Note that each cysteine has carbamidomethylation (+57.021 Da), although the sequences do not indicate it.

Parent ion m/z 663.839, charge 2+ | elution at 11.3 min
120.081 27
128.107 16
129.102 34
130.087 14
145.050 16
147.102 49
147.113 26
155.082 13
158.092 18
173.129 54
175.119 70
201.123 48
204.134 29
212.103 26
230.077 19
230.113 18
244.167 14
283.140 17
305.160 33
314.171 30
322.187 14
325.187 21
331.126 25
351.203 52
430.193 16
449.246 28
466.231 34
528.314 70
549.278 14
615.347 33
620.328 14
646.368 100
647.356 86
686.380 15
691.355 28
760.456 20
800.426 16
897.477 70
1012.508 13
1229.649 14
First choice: VTNDPNASPGNLK (0.99)
Bonds covered: 8 of 12 | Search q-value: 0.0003 | Termini: one end was not made by the enzyme
Interpreted peaks:
129.102 → y1-H2O
130.087 → y1-NH3
147.113 → y1
173.129 → a2
201.123 → b2
283.140 → internal PNA
331.126 → internal TND
430.193 → b4
449.246 → y9(2+)
528.314 → y5
615.347 → y6
686.380 → y7
800.426 → y8
897.477 → y9
1012.508 → y10

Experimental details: Sample species: Chlamydomonas reinhardtii. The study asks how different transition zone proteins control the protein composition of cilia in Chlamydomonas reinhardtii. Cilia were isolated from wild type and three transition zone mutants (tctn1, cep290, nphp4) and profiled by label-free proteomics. Experimental condition: strain: 21gr (CC-1690, mt+); genotype: wild type; material: cilia. Digest: trypsin. The peptide ions were fragmented by HCD; the mass spectrometer was Q Exactive HF.